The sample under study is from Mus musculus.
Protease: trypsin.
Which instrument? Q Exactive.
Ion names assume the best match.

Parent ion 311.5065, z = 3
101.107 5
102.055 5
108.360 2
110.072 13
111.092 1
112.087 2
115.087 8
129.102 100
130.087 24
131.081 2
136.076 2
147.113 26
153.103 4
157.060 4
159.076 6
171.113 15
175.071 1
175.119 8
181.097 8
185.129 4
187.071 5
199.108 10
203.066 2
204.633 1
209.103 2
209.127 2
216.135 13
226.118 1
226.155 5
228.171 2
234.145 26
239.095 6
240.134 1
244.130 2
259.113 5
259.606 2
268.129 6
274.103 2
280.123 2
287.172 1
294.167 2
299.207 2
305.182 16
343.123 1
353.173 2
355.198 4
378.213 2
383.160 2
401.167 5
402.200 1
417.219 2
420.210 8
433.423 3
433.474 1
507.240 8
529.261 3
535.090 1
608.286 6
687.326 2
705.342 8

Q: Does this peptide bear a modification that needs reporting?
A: No, none to report.

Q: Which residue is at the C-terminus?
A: K, that is, lysine.

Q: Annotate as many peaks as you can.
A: 147.113: y1 | 234.145: y2 | 305.182: y3 | 420.210: y4 | 507.240: y5 | 608.286: y6 | 705.342: y7 | 353.173: y7^2+ | 417.219: y8^2+ | 228.171: b2 | 129.102: y1-18 | 130.087: y1-17 | 216.135: y2-18 | 287.172: y3-18 | 402.200: y4-18 | 687.326: y7-18 | 204.633: b4-18^2+ | 274.103: internal-SDA | 401.167: internal-PTSD | 101.107: imm(K)

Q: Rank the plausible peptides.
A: VKPTSDASK (confidence 0.99)

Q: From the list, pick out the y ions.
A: y1, y2, y3, y4, y5, y6, y7 and y8.

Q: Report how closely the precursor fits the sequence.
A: Expected m/z 311.5064; deviation +0.2 ppm.

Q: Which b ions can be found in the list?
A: b2.

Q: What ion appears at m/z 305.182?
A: m/z: 305.182 | Ion: y3 | Description: the last 3 residues (ASK), charge 1+